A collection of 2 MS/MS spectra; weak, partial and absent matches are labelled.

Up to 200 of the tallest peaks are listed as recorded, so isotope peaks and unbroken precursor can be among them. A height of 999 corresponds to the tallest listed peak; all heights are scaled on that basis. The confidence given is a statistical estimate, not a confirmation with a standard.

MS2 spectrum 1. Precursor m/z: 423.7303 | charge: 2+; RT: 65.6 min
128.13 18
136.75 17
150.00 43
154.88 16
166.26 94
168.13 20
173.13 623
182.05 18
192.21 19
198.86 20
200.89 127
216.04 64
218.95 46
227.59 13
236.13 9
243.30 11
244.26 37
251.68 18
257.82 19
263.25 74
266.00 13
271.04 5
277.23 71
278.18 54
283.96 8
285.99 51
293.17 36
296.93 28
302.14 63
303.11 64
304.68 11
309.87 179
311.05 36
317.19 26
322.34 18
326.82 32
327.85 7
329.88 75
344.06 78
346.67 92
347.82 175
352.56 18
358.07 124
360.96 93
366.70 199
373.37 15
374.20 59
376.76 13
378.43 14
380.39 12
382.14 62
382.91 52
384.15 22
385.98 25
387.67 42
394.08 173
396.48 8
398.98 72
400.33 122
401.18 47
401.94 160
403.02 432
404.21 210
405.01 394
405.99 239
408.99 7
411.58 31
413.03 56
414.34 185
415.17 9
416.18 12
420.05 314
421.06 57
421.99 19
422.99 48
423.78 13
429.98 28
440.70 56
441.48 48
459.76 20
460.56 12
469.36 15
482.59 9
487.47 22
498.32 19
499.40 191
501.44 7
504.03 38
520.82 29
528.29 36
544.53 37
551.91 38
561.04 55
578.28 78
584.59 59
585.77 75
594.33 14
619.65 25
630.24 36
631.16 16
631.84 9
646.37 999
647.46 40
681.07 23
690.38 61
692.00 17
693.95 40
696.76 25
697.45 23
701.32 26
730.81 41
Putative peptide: SLFVHPF
Estimated confidence: almost certain
Precursor error: +2.9 ppm
Species: Homo sapiens
Precursor neutral mass: 845.446 Da
Peaks accounted for: [(166.26, "y(1)"), (173.13, "a(2)"), (263.25, "y(2)"), (400.33, "y(3)"), (401.18, "y(3)+i"), (499.40, "y(4)"), (646.37, "y(5)"), (647.46, "y(5)+i")]

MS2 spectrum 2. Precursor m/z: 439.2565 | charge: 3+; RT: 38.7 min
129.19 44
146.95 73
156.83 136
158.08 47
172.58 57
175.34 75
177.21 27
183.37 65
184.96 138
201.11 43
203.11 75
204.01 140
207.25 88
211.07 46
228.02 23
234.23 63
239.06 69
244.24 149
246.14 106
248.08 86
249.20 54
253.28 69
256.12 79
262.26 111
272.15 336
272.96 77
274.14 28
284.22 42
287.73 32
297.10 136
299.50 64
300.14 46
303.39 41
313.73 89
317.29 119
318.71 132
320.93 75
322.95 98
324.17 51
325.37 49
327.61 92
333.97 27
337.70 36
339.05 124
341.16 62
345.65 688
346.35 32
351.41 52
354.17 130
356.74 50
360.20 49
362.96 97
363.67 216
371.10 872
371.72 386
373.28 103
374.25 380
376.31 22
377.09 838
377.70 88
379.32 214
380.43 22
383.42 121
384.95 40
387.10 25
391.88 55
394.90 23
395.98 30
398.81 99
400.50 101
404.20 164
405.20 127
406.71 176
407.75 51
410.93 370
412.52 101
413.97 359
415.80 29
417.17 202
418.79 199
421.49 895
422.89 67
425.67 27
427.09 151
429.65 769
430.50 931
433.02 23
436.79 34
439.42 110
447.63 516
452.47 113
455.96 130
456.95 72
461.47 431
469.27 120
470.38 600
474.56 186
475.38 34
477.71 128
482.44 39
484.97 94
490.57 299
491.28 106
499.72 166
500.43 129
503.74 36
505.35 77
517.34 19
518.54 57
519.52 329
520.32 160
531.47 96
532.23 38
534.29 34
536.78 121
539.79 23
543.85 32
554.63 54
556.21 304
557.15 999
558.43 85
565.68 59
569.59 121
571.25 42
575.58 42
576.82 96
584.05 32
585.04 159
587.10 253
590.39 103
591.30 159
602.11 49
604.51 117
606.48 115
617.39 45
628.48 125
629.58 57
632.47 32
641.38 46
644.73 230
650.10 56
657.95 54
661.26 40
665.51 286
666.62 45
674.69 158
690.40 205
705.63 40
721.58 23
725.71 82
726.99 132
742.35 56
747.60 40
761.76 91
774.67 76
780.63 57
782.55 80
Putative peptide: EAGLLAAVTLTQ(deam)K
Estimated confidence: about even
Precursor neutral mass: 1314.748 Da
Peaks accounted for: [(201.11, "b(2)"), (313.73, "b(7)(2+)"), (345.65, "y(6)(2+)"), (371.10, "b(4)"), (377.09, "y(3)"), (413.97, "b(9)(2+)"), (461.47, "b(10)-H2O(2+)"), (470.38, "b(10)(2+)"), (558.43, "y(11)(2+)"), (591.30, "y(5)"), (690.40, "y(6)")]

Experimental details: Sample source (organism): Homo sapiens. The proteins had been digested by trypsin. Fragmentation was carried out by CID, with LTQ Orbitrap as the instrument. MS2 resolution: low (0.5 m/z tolerance).